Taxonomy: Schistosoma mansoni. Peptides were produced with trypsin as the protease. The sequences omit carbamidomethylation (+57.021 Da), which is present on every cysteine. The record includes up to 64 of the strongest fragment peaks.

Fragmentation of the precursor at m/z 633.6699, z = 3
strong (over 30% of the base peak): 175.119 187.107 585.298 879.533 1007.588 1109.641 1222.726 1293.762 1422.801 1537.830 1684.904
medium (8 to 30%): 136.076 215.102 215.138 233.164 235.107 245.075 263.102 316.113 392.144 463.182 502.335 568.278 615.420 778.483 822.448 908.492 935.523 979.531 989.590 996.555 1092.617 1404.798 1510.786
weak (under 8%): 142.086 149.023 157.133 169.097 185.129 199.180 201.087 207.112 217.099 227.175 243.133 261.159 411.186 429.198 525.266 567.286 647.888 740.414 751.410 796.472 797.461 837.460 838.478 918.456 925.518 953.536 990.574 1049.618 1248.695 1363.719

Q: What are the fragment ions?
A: 157.133 internal AI-CO; 175.119 y1; 185.129 internal AI; 187.107 a2; 199.180 internal IL-CO; 201.087 internal EA; 215.102 b2; 227.175 internal IL; 235.107 internal FD-CO; 245.075 internal DE; 263.102 internal FD; 316.113 internal DEA; 392.144 internal FDE; 411.186 internal PPTD; 429.198 internal DEAI; 463.182 internal FDEA; 567.286 y5-H2O; 585.298 y5; 837.460 y7-NH3; 908.492 y8-NH3; 925.518 y8; 979.531 y9-NH3; 996.555 y9; 1092.617 y10-NH3; 1109.641 y10; 1222.726 y11; 1293.762 y12; 1404.798 y13-H2O; 1422.801 y13; 1537.830 y14; 1684.904 y15

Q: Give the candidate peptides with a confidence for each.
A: DVFDEAILAALRPPTDR (confidence 99%)

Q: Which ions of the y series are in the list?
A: y1, y5, y8, y9, y10, y11, y12, y13, y14 and y15.

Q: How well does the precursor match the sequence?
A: The computed m/z is 633.6705; the error is therefore -1.0 ppm.

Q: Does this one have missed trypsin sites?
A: Count: 0.